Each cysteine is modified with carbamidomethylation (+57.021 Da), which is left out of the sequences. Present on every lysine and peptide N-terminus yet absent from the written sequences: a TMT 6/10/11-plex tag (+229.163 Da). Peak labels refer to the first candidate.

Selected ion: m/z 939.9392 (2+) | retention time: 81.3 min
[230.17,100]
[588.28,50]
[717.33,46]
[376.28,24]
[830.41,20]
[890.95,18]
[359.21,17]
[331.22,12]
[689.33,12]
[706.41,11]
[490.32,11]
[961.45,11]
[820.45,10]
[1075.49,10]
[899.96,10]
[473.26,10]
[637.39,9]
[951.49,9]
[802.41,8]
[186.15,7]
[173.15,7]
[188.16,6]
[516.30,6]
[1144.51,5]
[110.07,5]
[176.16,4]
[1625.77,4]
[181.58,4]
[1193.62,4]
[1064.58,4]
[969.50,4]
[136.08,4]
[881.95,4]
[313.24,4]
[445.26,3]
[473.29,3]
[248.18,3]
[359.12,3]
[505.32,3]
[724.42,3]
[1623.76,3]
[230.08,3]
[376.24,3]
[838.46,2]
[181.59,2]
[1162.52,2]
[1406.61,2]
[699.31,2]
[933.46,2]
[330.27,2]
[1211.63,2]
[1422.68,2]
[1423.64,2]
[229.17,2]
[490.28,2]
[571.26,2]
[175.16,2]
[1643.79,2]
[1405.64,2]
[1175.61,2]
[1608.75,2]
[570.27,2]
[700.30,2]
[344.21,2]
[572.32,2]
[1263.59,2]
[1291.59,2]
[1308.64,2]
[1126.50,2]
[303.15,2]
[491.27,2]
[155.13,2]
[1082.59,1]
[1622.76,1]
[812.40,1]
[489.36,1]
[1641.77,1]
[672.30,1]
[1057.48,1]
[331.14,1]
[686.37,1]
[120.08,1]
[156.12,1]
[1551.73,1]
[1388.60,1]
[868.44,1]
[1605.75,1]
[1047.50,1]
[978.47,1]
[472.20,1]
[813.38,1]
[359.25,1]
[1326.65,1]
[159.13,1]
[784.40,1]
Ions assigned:
  230.17 whole tag
  588.28 b3
  717.33 b4
  376.28 y1
  830.41 b5
  890.95 precursor-98(2+)
  359.21 b1
  331.22 a1
  689.33 a4
  706.41 y4-98
  490.32 y2
  961.45 b6
  820.45 y5-98
  1075.49 b7
  473.26 b2
  637.39 y3
  951.49 y6-98
  802.41 a5
  1144.51 b8-98
  1193.62 y8-98
  1064.58 y7-98
  445.26 a2
  473.29 y2-17
  359.12 int. NDE
  230.08 int. ND
  1406.61 y9
  699.31 b4-18
  1422.68 y10-98
  571.26 b3-17
  1405.64 b10-98
  570.27 b3-18
  700.30 b4-17
  1291.59 y8
  1308.64 y9-98
  812.40 b5-18
  1057.48 b7-18
  120.08 Imm-F
  1388.60 y9-18
  1047.50 a7
  472.20 int. NDEI
  813.38 b5-17
  359.25 y1-17
Hits:
* ENDEIMNS[+79.9663]FNK | secure, 99%
Modified residues: phosphorylation on S8
Molecular formula: C71[13C]8H126N17[15N]2O29PS
Calculated mass: 1877.8636 Da
Mass error: +0.1 ppm
Intensity explained: 76%
Cleavages seen: 10 of 10
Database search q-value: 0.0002
Protein: Uncharacterized protein (PF3D7_1239800, Q8I525)
Location: 4692-4702

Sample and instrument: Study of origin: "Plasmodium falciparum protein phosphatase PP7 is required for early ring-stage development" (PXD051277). Biological source: Plasmodium falciparum 3D7. Peptides were produced with trypsin as the protease. Acquired on Orbitrap Eclipse with HCD.